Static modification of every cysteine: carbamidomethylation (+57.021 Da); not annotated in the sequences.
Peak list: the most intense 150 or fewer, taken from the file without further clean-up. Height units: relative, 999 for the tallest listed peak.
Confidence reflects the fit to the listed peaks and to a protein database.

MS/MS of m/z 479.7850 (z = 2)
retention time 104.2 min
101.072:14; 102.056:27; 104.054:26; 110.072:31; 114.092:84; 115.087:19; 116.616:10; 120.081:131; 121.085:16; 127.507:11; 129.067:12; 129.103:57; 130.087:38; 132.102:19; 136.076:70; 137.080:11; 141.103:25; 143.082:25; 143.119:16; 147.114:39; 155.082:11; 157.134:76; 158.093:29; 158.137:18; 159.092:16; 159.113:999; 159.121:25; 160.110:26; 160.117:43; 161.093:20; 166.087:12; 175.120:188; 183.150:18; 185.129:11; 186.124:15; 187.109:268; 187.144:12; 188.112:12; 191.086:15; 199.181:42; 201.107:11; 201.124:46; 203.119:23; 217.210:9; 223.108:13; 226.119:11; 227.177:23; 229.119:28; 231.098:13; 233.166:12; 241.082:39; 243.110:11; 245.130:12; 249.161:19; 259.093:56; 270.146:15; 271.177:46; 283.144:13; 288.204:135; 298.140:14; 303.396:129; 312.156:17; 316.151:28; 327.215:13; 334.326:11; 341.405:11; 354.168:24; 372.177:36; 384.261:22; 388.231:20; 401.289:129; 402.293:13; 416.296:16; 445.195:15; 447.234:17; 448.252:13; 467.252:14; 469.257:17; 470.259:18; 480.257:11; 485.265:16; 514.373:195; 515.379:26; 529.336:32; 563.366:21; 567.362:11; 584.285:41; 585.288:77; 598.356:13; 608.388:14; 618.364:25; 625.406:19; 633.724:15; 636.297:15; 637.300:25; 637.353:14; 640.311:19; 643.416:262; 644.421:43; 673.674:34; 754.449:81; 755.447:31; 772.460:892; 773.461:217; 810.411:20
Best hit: SVEELLLR - 99%
Mods: none; Formula: C42H75N11O14; Mass error: +6.2 ppm; Cleavages seen: 6 of 7; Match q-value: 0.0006; Observed mass: 957.555 Da; Residues whose order the peaks leave open: S1-V2
Peak labels: y1 = 175.120; y2 = 288.204; y3 = 401.289; y4 = 514.373; y5 = 643.416; y6 = 772.460; b2 = 187.109; b3 = 316.151; b4 = 445.195; y1-NH3 = 158.093; y2-NH3 = 271.177; y3-NH3 = 384.261; y5-H2O = 625.406; y6-H2O = 754.449; b3-H2O = 298.140; a2 = 159.113; int(LL-CO) = 199.181; int(VE-CO) = 201.124; int(LL) = 227.177; int(VE) = 229.119; int(EE-CO) = 231.098; int(EE-H2O) = 241.082; int(EE) = 259.093; int(EEL-H2O) = 354.168; int(EEL) = 372.177; int(EELL) = 485.265; immonium E = 102.056; a2+i = 160.117; b2+i = 188.112; y3+i = 402.293; y4+i = 515.379; y5+i = 644.421; y6-H2O+i = 755.447; y6+i = 773.461

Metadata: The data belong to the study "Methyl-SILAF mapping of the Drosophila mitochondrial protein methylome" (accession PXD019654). The origin of the sample is Drosophila melanogaster. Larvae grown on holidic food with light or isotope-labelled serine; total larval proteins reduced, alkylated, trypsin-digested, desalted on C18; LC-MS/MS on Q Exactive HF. Digestion protease: trypsin. Peptides were fragmented with HCD.